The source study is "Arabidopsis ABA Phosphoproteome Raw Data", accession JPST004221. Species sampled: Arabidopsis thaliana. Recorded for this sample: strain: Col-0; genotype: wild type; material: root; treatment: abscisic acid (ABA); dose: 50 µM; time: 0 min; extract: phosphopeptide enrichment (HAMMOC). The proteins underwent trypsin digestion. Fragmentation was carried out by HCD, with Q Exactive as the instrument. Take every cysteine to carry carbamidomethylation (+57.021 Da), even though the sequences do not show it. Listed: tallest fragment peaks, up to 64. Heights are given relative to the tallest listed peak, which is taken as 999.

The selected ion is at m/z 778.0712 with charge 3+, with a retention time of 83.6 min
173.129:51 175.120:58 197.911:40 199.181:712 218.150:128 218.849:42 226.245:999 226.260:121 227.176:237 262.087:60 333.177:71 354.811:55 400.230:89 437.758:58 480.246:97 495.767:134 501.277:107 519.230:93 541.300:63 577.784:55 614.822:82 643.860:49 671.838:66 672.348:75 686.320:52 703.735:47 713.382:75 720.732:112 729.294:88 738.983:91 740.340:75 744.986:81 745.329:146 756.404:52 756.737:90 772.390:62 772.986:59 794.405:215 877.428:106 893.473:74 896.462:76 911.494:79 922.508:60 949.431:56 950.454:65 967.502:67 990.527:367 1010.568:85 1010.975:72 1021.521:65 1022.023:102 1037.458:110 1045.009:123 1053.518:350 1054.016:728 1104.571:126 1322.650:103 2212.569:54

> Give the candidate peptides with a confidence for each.
1. LIGDAAKNQVAM(+15.99)NPVNTVFDAK (0.99)

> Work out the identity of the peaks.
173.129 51 unknown
175.120 58 unknown
197.911 40 unknown
199.181 712 a2
218.150 128 y2
218.849 42 unknown
226.245 999 unknown
226.260 121 unknown
227.176 237 b2
262.087 60 internal M(+15.99)N
333.177 71 y3
354.811 55 unknown
400.230 89 unknown
437.758 58 unknown
480.246 97 y4
495.767 134 y9 2+
501.277 107 unknown
519.230 93 unknown
541.300 63 b6
577.784 55 unknown
614.822 82 b12 2+
643.860 49 unknown
671.838 66 b13 2+
672.348 75 unknown
686.320 52 unknown
703.735 47 unknown
713.382 75 unknown
720.732 112 unknown
729.294 88 unknown
738.983 91 unknown
740.340 75 unknown
744.986 81 unknown
745.329 146 unknown
756.404 52 unknown
756.737 90 prec-CH4SO 3+
772.390 62 prec-NH3 3+
772.986 59 unknown
794.405 215 y7
877.428 106 unknown
893.473 74 y8
896.462 76 y16 2+
911.494 79 b9
922.508 60 unknown
949.431 56 unknown
950.454 65 unknown
967.502 67 y18 2+
990.527 367 y9
1010.568 85 b10
1010.975 72 unknown
1021.521 65 y20-CH4SO 2+
1022.023 102 y20-CH4SO 2+ iso1
1037.458 110 unknown
1045.009 123 y20-NH3 2+
1053.518 350 y20 2+
1054.016 728 y20 2+ iso1
1104.571 126 y10
1322.650 103 y12
2212.569 54 unknown

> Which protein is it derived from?
Heat shock 70 kDa protein 18 (HSP70-18, Q9C7X7), residues 53 to 74 (shared; other genes: 6).

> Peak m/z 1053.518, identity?
m/z 1053.518, ion y20 2+, the last 20 residues (GDAAKNQVAMNPVNTVFDAK), charge 2+.

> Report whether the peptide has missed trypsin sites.
The number of missed sites is 1: after K7.